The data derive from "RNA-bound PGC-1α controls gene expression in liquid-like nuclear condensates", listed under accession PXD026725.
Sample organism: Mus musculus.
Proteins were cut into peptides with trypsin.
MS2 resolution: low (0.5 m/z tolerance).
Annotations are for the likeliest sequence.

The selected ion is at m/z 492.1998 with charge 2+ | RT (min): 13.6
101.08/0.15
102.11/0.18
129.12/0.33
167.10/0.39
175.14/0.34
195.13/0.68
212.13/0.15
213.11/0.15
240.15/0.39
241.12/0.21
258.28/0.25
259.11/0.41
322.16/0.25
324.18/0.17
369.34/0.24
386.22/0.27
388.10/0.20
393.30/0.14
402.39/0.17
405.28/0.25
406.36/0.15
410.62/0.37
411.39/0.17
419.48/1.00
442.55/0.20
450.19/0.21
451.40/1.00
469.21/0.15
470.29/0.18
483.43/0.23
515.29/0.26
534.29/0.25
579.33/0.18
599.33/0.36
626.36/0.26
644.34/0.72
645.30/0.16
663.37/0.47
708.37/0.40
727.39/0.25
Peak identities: y1 175.14, y2 322.16, y3 450.19, y4 579.33, b2 258.28, b3 405.28, b4 534.29, b2-H2O 240.15, b3-NH3 388.10, b5-H2O 644.34, a1 102.11, parent-H2O++ 483.43
First choice: EQM[+15.9949]EQM[+15.9949]R
Est. probability: 0.99
Mods: oxidation on M3 and oxidation on M6 | Calculated mass: 982.3848 Da | Intensity explained: 28% | Cleavages seen: 5 of 6 | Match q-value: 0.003 | Source protein: Cingulin-like protein 1 (Cgnl1, Q6AW69) | Species: Mus musculus | Stretches of unproven order: E1-Q2